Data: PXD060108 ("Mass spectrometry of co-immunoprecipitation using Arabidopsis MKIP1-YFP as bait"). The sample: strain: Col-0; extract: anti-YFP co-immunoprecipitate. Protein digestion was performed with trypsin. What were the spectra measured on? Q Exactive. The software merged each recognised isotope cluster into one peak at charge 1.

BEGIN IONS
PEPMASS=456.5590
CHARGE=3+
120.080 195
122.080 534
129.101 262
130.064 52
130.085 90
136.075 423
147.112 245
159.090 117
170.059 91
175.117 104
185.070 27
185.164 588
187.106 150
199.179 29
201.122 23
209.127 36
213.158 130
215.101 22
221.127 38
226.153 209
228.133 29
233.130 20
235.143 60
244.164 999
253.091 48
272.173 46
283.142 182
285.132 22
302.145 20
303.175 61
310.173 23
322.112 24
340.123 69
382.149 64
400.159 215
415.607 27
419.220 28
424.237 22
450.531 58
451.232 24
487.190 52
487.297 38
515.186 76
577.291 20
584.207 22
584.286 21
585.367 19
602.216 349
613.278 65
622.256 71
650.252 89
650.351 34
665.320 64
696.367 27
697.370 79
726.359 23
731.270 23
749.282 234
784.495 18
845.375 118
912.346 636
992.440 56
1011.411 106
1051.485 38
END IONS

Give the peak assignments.
147.11 = y1 +K | 244.16 = y2 +P | 845.38 = y7 | 992.44 = y8 +F | 213.16 = b2 +LV | 129.10 = y1-18 | 130.09 = y1-17 | 226.15 = y2-18 | 185.16 = a2 | 322.11 = internal-SDH-18 | 340.12 = internal-SDH | 400.16 = internal-DHF | 487.19 = internal-FSDH | 515.19 = internal-DHFD | 120.08 = imm(F) | 136.08 = imm(Y)

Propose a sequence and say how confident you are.
#1 LVYFSDHFDPK (very strong)

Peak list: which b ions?
b2.

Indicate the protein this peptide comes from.
Exocyst complex component SEC5A (SEC5A, Q8S3U9), residues 225 to 235; the same sequence is also encoded elsewhere (other genes: 4).

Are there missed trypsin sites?
No site was missed.

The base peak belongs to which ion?
mz=244.164; ion=y2; description=the last 2 residues (PK), charge 1+